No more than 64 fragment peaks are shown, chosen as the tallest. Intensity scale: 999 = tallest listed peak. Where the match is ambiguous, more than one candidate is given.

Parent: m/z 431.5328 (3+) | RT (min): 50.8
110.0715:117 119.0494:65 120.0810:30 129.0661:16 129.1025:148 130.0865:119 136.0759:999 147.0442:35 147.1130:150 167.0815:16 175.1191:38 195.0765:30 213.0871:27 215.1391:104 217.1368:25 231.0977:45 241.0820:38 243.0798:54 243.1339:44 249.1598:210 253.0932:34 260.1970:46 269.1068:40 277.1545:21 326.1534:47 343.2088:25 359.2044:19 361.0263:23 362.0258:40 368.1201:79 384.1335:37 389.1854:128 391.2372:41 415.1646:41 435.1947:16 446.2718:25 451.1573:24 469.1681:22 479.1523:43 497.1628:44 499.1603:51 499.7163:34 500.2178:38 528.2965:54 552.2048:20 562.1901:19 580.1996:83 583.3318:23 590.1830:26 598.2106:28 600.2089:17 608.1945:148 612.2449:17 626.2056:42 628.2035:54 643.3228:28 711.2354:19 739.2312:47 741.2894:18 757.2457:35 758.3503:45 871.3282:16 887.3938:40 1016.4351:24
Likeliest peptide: YLEEDDHMIK
Match confidence: firm
Formula: C56H85N13O20S
Calculated monoisotopic mass: 1291.5755 Da
Precursor error: +0.9 ppm
Share of listed intensity explained: 64%
Bond coverage: 8 of 9
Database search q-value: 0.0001
Protein: Nestin (Nes, Q6P5H2)
Position in protein: 897-906
Organism: Mus musculus
Fragment annotation:
110.0715 117 H immonium
119.0494 65 ?
120.0810 30 ?
129.0661 16 ?
129.1025 148 y1-H2O
130.0865 119 y1-NH3
136.0759 999 Y immonium
147.0442 35 ?
147.1130 150 y1
167.0815 16 ?
175.1191 38 ?
195.0765 30 ?
213.0871 27 ?
215.1391 104 int LE-CO
217.1368 25 ?
231.0977 45 ?
241.0820 38 ?
243.0798 54 ?
243.1339 44 int LE
249.1598 210 a2
253.0932 34 int DH
260.1970 46 y2
269.1068 40 int HM
277.1545 21 b2
326.1534 47 ?
343.2088 25 ?
359.2044 19 ?
361.0263 23 ?
362.0258 40 ?
368.1201 79 int DDH
384.1335 37 int DHM
389.1854 128 ?
391.2372 41 y3
415.1646 41 ?
435.1947 16 y7-H2O^2
446.2718 25 ?
451.1573 24 ?
469.1681 22 ?
479.1523 43 ?
497.1628 44 int EDDH
499.1603 51 int DDHM
499.7163 34 y8-H2O^2
500.2178 38 y8-H2O^2 isotope
528.2965 54 y4
552.2048 20 ?
562.1901 19 ?
580.1996 83 ?
583.3318 23 ?
590.1830 26 ?
598.2106 28 ?
600.2089 17 ?
608.1945 148 ?
612.2449 17 ?
626.2056 42 ?
628.2035 54 ?
643.3228 28 y5
711.2354 19 ?
739.2312 47 ?
741.2894 18 ?
757.2457 35 ?
758.3503 45 y6
871.3282 16 ?
887.3938 40 y7
1016.4351 24 y8

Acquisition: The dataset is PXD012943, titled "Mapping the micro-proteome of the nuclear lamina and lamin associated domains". Organism(s): Mus musculus. enzyme=trypsin. Fragmentation: HCD; instrument: LTQ Orbitrap.